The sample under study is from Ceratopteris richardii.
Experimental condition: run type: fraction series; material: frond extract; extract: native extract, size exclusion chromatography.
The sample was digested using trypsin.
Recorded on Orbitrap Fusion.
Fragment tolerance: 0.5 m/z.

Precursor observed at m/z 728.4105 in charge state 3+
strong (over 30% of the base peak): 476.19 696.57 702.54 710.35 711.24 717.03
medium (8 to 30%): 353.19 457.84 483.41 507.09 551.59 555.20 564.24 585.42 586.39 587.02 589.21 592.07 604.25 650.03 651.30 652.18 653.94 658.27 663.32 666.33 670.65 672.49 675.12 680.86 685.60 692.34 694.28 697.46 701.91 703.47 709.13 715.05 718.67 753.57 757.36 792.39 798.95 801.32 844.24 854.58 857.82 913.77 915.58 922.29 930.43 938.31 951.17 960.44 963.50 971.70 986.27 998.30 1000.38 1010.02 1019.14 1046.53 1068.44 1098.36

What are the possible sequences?
AAVVELLGSEVAENVLIELSK
Match probability: 0.99
Runners-up: nothing close

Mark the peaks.
476.19 y4
589.21 y5
672.49 y12++
696.57 b7
697.46 b7 isotope
702.54 y6
801.32 y7
854.58 b17++
915.58 y8
971.70 y18++
1019.14 b20++
1068.44 b11

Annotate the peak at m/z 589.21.
The ion y5 accounts for m/z 589.21: the last 5 residues (IELSK), charge 1+.